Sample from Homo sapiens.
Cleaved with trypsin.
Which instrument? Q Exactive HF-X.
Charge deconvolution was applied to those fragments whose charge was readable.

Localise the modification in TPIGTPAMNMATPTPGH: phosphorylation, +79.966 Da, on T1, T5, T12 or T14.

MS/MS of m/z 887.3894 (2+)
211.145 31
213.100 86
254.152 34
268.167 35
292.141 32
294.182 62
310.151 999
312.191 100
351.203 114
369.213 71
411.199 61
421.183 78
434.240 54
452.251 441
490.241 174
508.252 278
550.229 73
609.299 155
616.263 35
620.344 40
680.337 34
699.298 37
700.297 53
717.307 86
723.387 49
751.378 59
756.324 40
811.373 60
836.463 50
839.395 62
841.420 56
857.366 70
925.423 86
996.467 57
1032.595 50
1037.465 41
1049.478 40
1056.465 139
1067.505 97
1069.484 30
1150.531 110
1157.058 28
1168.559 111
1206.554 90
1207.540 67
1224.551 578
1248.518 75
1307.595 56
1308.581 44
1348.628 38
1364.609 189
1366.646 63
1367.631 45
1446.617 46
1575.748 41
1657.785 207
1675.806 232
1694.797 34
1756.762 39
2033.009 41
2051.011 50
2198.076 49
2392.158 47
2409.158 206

The assignment to T5 agrees with b3 at 312.191 and b4 at 369.213, while the assignment to T1 does not. y6 at 609.299, y10 at 1056.465 and y12 at 1224.551 can be explained by T5 but not by T12. When tested against y5 at 508.252, y6 at 609.299 and y12 at 1224.551, the placement at T5 holds and the placement at T14 does not. The site of modification is T5; the peptide is TPIGT[+79.9663]PAMNMATPTPGH.

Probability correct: 0.95
Fragment ions: 213.100 (y2); 310.151 (y3); 411.199 (y4); 508.252 (y5); 609.299 (y6); 680.337 (y7); 811.373 (y8); 925.423 (y9); 1056.465 (y10); 1224.551 (y12); 312.191 (b3); 369.213 (b4); 550.229 (b5); 292.141 (y3-18); 490.241 (y5-18); 1307.595 (y13-98); 1364.609 (y14-98); 294.182 (b3-18); 351.203 (b4-18); 452.251 (b5-98); 620.344 (b7-98); 751.378 (b8-98); 996.467 (b10-98); 1067.505 (b11-98); 1168.559 (b12-98); 1248.518 (b12-18); 1366.646 (b14-98); 1446.617 (b14-18); 211.145 (int. PI); 268.167 (int. PIG); 616.263 (int. PAMNMA); 1308.581 (y13-98 M+1); 1367.631 (b14-98 M+1)